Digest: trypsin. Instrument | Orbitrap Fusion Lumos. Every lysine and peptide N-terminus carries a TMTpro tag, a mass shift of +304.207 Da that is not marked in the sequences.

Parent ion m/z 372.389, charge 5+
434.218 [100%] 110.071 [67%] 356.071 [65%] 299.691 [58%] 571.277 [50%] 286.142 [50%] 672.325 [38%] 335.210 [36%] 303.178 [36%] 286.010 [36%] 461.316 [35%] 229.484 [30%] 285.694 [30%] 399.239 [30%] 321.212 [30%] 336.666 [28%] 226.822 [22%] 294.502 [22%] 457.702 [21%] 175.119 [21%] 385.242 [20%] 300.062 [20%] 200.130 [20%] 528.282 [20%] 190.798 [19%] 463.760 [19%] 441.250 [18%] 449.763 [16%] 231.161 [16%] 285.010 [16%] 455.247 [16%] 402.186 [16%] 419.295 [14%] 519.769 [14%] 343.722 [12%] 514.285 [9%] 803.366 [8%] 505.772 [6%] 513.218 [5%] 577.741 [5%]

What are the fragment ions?
175.12 (y1+ +R), 303.18 (y2+ +Q), 434.22 (y3+ +M), 571.28 (y4+ +H), 286.14 (y4++), 672.33 (y5+ +T), 336.67 (y5++), 803.37 (y6+ +M), 402.19 (y6++), 461.32 (b1+ +R), 231.16 (b1++), 299.69 (b2++ +H), 200.13 (b2+++), 335.21 (b3++ +A), 399.24 (b4++ +Q), 463.76 (b5++ +E), 528.28 (b6++ +E), 457.70 (y7-H2O++), 455.25 (b5-NH3++), 519.77 (b6-NH3++), 110.07 (imm(H))

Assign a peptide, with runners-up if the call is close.
RHAQEEMTHMQR
Chance of being right: 0.99
Runners-up: nothing close

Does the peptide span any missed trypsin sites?
Total missed: 1 (after R1).

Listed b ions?
b1, b2, b3, b4, b5 and b6.